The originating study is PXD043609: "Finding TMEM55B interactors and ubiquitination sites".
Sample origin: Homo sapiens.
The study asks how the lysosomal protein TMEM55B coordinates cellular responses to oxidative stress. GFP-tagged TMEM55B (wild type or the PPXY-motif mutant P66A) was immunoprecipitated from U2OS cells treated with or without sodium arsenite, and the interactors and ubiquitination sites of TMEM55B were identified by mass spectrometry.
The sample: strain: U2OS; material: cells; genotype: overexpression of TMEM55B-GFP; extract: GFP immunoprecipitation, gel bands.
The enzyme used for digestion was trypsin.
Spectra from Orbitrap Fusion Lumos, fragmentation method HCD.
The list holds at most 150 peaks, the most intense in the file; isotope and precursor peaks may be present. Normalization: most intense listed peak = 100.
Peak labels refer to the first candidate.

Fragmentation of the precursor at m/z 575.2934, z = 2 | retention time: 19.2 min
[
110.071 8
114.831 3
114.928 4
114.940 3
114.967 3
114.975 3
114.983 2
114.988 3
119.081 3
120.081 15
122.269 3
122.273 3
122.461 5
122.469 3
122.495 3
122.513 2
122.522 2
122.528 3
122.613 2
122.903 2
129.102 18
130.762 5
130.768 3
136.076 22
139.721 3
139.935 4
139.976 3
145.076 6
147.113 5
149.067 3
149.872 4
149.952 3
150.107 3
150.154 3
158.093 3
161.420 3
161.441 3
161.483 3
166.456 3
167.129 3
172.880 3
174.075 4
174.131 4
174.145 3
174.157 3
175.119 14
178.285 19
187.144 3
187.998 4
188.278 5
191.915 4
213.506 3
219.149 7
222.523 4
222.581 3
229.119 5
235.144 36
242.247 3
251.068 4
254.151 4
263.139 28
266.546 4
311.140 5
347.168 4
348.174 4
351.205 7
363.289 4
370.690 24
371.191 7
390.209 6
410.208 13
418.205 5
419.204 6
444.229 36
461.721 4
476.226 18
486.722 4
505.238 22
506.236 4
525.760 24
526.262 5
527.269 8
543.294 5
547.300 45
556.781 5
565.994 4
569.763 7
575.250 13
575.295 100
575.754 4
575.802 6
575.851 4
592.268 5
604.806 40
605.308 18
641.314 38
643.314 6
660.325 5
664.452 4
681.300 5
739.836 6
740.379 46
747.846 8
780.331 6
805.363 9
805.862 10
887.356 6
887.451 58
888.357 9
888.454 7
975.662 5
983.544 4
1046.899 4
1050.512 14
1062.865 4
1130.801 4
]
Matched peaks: prec^2 575.295; y7 887.451; y6 740.379; y5 641.314; a2 235.144; y7^2 444.229; b2 263.139; y8^2 525.760; y6^2 370.690; Y immonium 136.076; F immonium 120.081; y1 175.119; y8 1050.512; b3 410.208; y4 527.269; H immonium 110.071; y6^2 iso1 371.191; y7 iso1 888.454; y3 390.209; prec^2 iso1 575.802; y8^2 iso1 526.262; internal YF 311.140; y1-NH3 158.093
Peptide candidates:
#1 VYFVNHNTR	99%
Calculated monoisotopic mass: 1148.5727 Da; Bonds covered: 7 of 8; Protein: E3 ubiquitin-protein ligase Itchy homolog (ITCH, Q96J02); Location: 454-462; Protein's organism: Homo sapiens